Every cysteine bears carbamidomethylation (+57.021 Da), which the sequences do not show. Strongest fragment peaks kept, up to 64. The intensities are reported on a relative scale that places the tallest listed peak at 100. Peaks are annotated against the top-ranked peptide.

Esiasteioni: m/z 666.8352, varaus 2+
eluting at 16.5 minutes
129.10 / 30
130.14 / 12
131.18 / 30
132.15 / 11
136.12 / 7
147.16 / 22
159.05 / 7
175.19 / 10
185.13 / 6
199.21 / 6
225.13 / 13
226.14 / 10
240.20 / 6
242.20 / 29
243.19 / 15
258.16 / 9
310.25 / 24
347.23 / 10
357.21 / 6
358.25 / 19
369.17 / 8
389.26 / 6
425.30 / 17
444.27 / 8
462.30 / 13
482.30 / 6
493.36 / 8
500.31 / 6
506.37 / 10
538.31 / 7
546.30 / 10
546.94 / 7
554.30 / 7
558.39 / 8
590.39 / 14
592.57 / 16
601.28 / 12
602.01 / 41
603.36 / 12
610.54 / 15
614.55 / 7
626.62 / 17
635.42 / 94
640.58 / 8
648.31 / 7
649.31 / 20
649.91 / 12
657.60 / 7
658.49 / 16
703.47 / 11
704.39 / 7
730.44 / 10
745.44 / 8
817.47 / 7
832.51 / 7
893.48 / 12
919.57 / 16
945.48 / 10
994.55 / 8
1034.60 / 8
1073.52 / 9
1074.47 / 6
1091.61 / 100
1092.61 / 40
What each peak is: 147.16 is y1 +K; 347.23 is y3 +AE; 462.30 is y4 +D; 590.39 is y5 +K; 703.47 is y6 +L; 832.51 is y7 +E; 919.57 is y8 +S; 1034.60 is y9 +D; 1091.61 is y10 +G; 546.30 is y10^2+; 610.54 is y11^2+ +Q; 242.20 is b2 +LQ; 129.10 is y1-H2O; 258.16 is y2-H2O; 444.27 is y4-H2O; 225.13 is b2-NH3; 1092.61 is y10 M+1
What it could be:
1) LQGDSELKDAEK 0.99
PTMs: none | Elemental formula: C55H93N15O23 | Precursor error: -0.8 ppm | Explained intensity: 37% | Backbone bonds with an ion: 10 of 11 | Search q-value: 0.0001 | Protein match: phosphoenolpyruvate mutase (A0A913Y5X4) | Location: 303-314 | Protein's organism: Exaiptasia diaphana | Observed mass: 1331.656 Da | Order not shown by the fragments: A10-E11

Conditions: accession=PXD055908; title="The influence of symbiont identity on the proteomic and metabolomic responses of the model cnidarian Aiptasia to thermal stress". The sample material stems from Exaiptasia diaphana. Sample details: material: host tissue fraction (symbionts removed). Protease for the digest: trypsin. Instrument: Orbitrap Fusion Lumos; fragmentation: HCD. Fragment m/z values are accurate only to about 0.5.